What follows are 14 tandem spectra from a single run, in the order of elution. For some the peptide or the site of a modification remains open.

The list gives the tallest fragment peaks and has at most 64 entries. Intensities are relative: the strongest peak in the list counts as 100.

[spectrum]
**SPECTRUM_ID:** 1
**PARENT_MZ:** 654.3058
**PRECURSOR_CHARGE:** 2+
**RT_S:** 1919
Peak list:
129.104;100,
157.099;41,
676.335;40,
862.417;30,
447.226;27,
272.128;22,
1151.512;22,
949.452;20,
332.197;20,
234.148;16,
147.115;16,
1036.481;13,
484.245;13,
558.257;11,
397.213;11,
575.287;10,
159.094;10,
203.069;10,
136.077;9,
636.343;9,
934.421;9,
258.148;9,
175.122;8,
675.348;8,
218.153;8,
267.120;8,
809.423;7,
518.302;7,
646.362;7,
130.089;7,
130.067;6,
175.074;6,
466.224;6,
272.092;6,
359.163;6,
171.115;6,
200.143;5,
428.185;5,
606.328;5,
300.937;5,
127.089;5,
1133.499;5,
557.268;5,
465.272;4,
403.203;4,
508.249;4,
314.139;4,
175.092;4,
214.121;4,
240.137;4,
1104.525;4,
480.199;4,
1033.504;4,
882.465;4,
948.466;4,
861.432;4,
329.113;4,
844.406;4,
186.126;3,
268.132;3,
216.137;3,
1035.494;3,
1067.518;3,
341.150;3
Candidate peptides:
- GVDSSWTQN[+0.9840]NAK | good, 95%
Modifications: deamidation on N9 | Precursor mass error: +13.8 ppm
Labelled peaks:
129.104 → a2
130.089 → y1-NH3
147.115 → y1
157.099 → b2
159.094 → imm(W)
175.074 → int(SS)
200.143 → y2-H2O
203.069 → int(DS)
218.153 → y2
272.128 → b3
332.197 → y3
341.150 → b4-H2O
359.163 → b4
428.185 → b5-H2O
447.226 → y4
466.224 → y8-H2O++
558.257 → y5-NH3
575.287 → y5
676.335 → y6
844.406 → y7-H2O
862.417 → y7
949.452 → y8
1036.481 → y9
1133.499 → y10-H2O
1151.512 → y10

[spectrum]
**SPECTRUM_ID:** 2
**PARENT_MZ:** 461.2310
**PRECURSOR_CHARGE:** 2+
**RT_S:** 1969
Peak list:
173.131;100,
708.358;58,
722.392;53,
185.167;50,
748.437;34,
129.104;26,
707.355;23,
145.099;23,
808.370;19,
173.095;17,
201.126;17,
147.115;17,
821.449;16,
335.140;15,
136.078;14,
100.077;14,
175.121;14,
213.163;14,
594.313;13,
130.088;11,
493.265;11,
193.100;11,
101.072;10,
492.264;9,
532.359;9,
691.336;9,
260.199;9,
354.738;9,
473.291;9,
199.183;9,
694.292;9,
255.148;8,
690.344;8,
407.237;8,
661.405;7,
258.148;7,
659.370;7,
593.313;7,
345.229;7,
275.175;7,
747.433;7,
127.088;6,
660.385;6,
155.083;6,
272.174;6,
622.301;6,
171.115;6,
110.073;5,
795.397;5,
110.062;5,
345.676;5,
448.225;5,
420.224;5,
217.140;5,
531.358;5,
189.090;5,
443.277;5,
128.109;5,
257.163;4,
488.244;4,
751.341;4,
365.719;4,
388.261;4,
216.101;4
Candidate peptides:
- M[+15.9949]NWQAVR as its M+1 isotope | tentative, 60%
- IGEANFDR | speculative, 15%
Labelled peaks for the first candidate:
101.072 → imm(Q)
175.121 → y1
257.163 → y2-NH3
345.229 → y3
473.291 → y4
659.370 → y5

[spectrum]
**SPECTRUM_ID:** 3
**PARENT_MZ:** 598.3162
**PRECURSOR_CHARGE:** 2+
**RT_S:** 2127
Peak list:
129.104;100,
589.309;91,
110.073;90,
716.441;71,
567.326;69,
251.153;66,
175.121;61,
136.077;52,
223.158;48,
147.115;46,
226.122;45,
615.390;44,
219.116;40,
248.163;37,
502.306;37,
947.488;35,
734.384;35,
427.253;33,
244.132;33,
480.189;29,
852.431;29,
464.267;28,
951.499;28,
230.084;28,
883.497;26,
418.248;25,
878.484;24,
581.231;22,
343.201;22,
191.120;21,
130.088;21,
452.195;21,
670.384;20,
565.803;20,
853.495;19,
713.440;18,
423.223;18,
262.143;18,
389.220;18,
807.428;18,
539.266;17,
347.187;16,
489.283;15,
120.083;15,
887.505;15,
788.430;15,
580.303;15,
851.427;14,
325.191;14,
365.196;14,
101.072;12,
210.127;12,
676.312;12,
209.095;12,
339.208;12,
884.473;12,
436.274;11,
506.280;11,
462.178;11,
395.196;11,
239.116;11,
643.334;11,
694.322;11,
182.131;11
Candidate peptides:
- SN[-17.0265]GTHTIIVDR | fair, 70%
Labelled peaks:
110.073 → imm(H)
175.121 → y1
389.220 → y3
395.196 → b8-H2O++
418.248 → y7-H2O++
427.253 → y7++
452.195 → a5
462.178 → b5-H2O
480.189 → b5
502.306 → y4
506.280 → y9++
581.231 → b6
589.309 → prec-H2O++
615.390 → y5
676.312 → b7-H2O
694.322 → b7
716.441 → y6
853.495 → y7

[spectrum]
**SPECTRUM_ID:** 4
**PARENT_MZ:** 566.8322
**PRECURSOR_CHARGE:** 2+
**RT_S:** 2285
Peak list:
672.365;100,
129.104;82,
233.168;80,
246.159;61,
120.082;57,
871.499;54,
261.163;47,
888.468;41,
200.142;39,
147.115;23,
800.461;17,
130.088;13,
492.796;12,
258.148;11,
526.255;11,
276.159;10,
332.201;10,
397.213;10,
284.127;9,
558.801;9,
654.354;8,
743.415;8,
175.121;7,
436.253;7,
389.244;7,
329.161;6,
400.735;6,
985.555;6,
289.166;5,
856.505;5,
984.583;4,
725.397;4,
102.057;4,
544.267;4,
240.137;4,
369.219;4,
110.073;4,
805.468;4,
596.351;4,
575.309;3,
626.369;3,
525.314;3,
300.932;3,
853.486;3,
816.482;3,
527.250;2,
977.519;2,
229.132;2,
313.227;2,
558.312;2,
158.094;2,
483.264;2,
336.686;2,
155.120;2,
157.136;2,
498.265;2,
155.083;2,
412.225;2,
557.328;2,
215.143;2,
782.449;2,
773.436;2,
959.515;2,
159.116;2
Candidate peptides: unassigned

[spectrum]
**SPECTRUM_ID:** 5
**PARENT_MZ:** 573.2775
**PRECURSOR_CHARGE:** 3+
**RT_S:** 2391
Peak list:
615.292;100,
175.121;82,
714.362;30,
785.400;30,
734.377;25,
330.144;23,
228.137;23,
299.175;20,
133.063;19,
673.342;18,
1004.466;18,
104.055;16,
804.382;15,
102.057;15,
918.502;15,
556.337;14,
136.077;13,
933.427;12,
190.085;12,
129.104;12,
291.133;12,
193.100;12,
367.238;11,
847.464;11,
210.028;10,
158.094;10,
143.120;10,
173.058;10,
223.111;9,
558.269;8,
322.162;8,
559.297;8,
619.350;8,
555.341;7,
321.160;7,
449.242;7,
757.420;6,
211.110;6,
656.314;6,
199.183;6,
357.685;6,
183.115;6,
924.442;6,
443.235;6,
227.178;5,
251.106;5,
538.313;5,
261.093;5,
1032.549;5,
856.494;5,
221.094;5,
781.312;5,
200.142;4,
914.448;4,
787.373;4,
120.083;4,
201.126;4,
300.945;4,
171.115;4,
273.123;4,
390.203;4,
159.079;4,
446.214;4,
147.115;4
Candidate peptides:
- KGEMINMEAVGN[-17.0265]GQTR | tentative, 50%
- KGEMINMEAVGNGQ[-17.0265]TR | speculative, 20%
Labelled peaks for the first candidate:
102.057 → imm(E)
104.055 → imm(M)
143.120 → int(AV-CO)
158.094 → y1-NH3
171.115 → int(AV)
175.121 → y1
200.142 → int(IN-CO)
228.137 → int(IN)
261.093 → int(EM)
357.685 → y7++
446.214 → b4
558.269 → y5
559.297 → b5
615.292 → y6
656.314 → b6-NH3
673.342 → b6
714.362 → y7
785.400 → y8
804.382 → b7
914.448 → y9
933.427 → b8
1004.466 → b9

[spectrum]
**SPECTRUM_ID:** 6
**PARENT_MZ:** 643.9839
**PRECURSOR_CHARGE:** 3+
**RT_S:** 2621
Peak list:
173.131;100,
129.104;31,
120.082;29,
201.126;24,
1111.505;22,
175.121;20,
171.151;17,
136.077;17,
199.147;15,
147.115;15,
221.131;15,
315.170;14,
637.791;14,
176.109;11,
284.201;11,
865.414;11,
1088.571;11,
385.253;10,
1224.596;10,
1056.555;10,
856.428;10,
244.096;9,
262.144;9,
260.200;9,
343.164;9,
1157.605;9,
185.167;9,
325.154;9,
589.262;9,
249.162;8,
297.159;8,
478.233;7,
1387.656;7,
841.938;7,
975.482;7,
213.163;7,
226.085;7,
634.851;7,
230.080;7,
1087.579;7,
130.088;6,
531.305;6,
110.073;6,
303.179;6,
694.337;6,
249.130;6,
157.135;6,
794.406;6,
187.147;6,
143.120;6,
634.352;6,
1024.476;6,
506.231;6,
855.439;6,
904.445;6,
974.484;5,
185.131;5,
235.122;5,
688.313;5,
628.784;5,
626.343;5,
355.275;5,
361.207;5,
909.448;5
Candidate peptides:
- SLGN[+0.9840]GIYISDDTDTMAKK | good, 90%
Modifications: deamidation on N4 | Precursor mass error: +13.5 ppm
Labelled peaks:
129.104 → y1-H2O
130.088 → y1-NH3
136.077 → imm(Y)
147.115 → y1
173.131 → a2
201.126 → b2
230.080 → int(GN[+0.9840]G)
343.164 → int(LGN[+0.9840]G)
694.337 → y12++
865.414 → y16++
909.448 → y8
1024.476 → y9
1111.505 → y10
1224.596 → y11
1387.656 → y12

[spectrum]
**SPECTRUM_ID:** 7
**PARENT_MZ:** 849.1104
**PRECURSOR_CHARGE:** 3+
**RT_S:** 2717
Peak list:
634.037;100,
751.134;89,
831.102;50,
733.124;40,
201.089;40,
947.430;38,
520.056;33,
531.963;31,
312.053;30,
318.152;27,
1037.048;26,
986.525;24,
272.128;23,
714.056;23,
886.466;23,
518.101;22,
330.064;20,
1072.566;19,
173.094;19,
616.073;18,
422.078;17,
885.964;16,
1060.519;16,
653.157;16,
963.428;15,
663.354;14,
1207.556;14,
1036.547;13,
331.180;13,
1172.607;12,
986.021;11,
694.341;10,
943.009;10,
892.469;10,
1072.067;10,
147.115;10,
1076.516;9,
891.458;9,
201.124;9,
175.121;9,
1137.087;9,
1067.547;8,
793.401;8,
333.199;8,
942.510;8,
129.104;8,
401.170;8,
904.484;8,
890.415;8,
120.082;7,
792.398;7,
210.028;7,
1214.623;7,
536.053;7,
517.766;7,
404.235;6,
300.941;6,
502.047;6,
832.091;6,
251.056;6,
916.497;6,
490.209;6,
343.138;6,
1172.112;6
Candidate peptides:
- AEAEATSLAQENEGLIKEQNELR as its M+2 isotope | good, 90%
Modifications: none
Labelled peaks:
173.094 → a2
175.121 → y1
201.089 → b2
272.128 → b3
401.170 → b4
885.964 → y15++
886.466 → y15++ M+1
916.497 → y7
942.510 → y16++
943.009 → y16++ M+1
986.021 → y17++
986.525 → y17++ M+1
1036.547 → y18++
1037.048 → y18++ M+1
1072.067 → y19++
1072.566 → y19++ M+1
1172.112 → y21++
1172.607 → y21++ M+1

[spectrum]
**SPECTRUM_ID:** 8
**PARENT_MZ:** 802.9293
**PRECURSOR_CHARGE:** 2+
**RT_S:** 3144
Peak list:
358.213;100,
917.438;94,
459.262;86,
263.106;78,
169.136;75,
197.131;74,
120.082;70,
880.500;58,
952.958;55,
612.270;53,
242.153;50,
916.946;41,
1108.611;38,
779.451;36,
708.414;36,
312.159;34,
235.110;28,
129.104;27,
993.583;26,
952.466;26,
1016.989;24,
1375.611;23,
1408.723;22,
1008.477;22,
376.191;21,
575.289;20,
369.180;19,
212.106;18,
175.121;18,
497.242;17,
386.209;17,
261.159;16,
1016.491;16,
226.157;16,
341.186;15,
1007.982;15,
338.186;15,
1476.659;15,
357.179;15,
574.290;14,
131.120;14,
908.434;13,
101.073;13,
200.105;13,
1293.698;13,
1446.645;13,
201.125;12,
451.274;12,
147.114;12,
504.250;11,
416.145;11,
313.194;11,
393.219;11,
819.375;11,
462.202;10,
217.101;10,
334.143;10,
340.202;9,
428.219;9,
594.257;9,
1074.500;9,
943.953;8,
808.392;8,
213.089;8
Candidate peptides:
- [+26.0157]-VADGQDLTAGSIIYR | fair, 80%
Labelled peaks:
101.073 → imm(Q)
169.136 → a2
175.121 → y1
197.131 → b2
312.159 → b3
338.186 → y2
341.186 → a4
357.179 → int(QDL)
369.180 → b4
416.145 → int(DGQD)
451.274 → y3
497.242 → b5
594.257 → b6-H2O
612.270 → b6
708.414 → y6
779.451 → y7
808.392 → b8-H2O
880.500 → y8
993.583 → y9
1108.611 → y10
1293.698 → y12
1408.723 → y13

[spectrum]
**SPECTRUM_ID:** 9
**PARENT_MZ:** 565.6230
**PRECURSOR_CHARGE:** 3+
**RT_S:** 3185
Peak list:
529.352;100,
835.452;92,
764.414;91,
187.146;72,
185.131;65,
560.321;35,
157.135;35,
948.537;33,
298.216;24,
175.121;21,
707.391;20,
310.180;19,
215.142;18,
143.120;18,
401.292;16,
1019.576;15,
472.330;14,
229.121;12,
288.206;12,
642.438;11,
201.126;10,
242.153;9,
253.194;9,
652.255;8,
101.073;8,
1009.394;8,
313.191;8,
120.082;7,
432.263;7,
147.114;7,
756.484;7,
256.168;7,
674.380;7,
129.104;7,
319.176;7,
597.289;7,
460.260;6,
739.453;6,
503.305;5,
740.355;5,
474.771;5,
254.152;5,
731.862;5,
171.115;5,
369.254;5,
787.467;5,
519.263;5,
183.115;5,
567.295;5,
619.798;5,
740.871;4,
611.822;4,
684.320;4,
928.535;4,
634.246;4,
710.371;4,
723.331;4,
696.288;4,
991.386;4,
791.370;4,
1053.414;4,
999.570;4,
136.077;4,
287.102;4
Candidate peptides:
- TLEEAQAGDNIGALLR and an aluminium ion in place of three protons (+23.958 Da), position not fixed by the fragments | good, 90%
Labelled peaks:
101.073 → imm(Q)
175.121 → y1
187.146 → a2
215.142 → b2
242.153 → int(IGA)
287.102 → int(GDN)
288.206 → y2
298.216 → int(ALL)
401.292 → y3
472.330 → y4
529.352 → y5
642.438 → y6
696.288 → b6
731.862 → y14-H2O++
739.453 → y7-NH3
756.484 → y7
928.535 → y9
999.570 → y10
1053.414 → b10

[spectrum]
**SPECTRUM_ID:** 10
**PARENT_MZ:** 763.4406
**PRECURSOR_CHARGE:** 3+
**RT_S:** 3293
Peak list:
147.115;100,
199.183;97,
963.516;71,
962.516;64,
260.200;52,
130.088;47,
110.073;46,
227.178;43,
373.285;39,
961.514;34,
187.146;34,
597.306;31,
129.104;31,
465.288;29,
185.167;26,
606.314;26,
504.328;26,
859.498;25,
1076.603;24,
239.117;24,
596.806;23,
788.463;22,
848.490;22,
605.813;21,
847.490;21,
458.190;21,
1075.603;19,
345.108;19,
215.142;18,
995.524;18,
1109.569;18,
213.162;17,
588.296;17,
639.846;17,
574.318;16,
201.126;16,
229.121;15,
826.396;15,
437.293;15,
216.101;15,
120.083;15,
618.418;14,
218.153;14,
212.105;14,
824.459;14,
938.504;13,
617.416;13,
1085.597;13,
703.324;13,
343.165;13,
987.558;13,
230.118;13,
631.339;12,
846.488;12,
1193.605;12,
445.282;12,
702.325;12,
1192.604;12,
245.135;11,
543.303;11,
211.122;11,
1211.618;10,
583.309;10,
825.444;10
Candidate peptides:
- LVNKDISTVDLTQATLENIAK as its M+2 isotope | good, 90%
Modifications: none
Labelled peaks:
129.104 → y1-H2O
130.088 → y1-NH3
147.115 → y1
185.167 → a2
201.126 → y2-NH3
213.162 → b2
218.153 → y2
437.293 → b4-H2O
445.282 → y4
543.303 → b10++
788.463 → y7
859.498 → y8
987.558 → y9
1085.597 → b10

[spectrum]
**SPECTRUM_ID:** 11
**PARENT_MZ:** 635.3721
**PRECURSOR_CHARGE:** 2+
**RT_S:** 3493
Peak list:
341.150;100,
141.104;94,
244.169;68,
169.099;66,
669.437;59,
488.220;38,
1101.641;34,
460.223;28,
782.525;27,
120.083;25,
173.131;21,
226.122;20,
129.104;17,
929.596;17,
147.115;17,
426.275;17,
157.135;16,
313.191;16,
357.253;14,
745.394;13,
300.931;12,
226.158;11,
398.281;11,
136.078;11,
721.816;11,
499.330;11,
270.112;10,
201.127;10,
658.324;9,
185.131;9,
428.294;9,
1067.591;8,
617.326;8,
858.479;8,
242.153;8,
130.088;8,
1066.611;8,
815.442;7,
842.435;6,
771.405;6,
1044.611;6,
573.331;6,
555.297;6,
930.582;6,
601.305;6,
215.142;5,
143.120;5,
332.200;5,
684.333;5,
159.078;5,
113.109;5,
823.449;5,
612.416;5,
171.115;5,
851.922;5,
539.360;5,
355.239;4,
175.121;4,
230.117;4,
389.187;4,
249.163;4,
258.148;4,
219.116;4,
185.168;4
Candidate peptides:
- [+26.0157]-AAGDFIGLAALPK | good, 90%
Modifications: an acetaldehyde adduct on the N-terminus | Precursor mass error: +13.2 ppm
Labelled peaks:
120.083 → imm(F)
129.104 → y1-H2O
130.088 → y1-NH3
141.104 → a2
143.120 → int(IG-CO)
147.115 → y1
157.135 → int(LA-CO)
169.099 → b2
171.115 → int(IG)
185.131 → int(LA)
226.122 → b3
226.158 → y2-H2O
242.153 → int(GLA)
244.169 → y2
313.191 → int(GLAA)
341.150 → b4
355.239 → int(IGLA)
357.253 → y3
428.294 → y4
460.223 → a5
488.220 → b5
499.330 → y5
601.305 → b6
612.416 → y6
658.324 → b7
669.437 → y7
782.525 → y8
929.596 → y9
1044.611 → y10
1101.641 → y11

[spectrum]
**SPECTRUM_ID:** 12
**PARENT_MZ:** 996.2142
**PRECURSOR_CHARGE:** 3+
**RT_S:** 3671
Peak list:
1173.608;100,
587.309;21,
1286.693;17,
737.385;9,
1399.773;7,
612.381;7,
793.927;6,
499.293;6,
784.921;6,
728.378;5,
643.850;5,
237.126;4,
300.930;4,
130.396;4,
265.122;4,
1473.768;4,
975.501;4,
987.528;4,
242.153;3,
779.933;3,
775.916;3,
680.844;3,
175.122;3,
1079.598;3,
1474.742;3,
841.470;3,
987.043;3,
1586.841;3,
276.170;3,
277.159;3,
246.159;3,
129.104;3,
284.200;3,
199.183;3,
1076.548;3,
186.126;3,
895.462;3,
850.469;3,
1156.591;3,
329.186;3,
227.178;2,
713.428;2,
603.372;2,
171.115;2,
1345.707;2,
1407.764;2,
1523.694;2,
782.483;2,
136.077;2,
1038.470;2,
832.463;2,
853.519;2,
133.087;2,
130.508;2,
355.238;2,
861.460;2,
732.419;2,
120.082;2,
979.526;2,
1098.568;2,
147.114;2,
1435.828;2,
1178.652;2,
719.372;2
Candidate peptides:
- GKEAILTTEDSTVAGLLIPTNEELMIAR as its M+1 isotope | firm, 99%
Modifications: none
Labelled peaks:
171.115 → int(VA)
175.122 → y1
186.126 → b2
199.183 → int(IL-CO)
227.178 → int(IL)
242.153 → int(AGL)
246.159 → y2
284.200 → int(GLL)
329.186 → int(KEA)
355.238 → int(AGLL)
499.293 → b5
587.309 → y10++
603.372 → y5
612.381 → b6
643.850 → y11++
713.428 → b7
728.378 → b15-H2O++
732.419 → y6
737.385 → b15++
784.921 → b16-H2O++
793.927 → b16++
841.470 → b17-H2O++
850.469 → b17++
861.460 → y7
975.501 → y8
1076.548 → y9
1156.591 → y10-NH3
1173.608 → y10
1286.693 → y11
1345.707 → b13
1399.773 → y12
1473.768 → b15
1586.841 → b16

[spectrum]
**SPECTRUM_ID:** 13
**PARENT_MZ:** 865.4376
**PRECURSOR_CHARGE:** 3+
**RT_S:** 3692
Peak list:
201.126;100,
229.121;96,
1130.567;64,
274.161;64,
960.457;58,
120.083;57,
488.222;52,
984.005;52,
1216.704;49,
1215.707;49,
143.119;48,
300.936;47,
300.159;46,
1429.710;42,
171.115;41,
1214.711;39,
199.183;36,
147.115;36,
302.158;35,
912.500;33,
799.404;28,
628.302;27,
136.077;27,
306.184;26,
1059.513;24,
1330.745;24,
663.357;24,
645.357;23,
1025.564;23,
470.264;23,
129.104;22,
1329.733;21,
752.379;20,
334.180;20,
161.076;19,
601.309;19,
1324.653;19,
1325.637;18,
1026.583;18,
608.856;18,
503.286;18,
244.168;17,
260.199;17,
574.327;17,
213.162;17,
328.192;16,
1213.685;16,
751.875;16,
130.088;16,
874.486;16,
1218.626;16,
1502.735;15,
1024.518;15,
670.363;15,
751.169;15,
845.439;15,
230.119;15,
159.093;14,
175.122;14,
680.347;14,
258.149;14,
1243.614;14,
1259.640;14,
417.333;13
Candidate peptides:
- NKDGQYFGSITNNELLETFFQK as its M+1 isotope | good, 85%
Modifications: none
Labelled peaks:
120.083 → imm(F)
129.104 → y1-H2O
130.088 → y1-NH3
136.077 → imm(Y)
147.115 → y1
258.149 → y2-NH3
670.363 → y5
799.404 → y6
912.500 → y7
1025.564 → y8
1325.637 → b12

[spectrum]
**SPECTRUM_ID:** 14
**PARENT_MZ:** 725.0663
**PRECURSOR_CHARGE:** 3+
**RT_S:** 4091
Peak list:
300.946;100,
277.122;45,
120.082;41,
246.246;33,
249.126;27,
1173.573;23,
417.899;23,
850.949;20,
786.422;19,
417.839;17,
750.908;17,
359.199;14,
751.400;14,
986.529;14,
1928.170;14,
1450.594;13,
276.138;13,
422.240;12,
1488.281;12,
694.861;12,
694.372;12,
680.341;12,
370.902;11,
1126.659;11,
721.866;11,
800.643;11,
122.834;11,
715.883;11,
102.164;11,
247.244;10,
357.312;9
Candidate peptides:
- ISTGIEALFGFLHLSGQPER as its M+1 isotope | good, 90%
Modifications: none
Labelled peaks:
120.082 → imm(F)
359.199 → b4
694.372 → y12++
750.908 → y13++
786.422 → y7
850.949 → y15++
986.529 → y18++

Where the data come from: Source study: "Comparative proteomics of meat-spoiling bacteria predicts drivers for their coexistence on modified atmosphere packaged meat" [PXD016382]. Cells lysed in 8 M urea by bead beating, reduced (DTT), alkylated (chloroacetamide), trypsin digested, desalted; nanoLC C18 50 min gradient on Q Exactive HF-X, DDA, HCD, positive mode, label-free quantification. Recorded for this sample: material: bacterial cells; medium: meat simulation medium; time: exponential growth phase. For digestion, trypsin was used. Instrument: Q Exactive HF-X (fragmentation by HCD).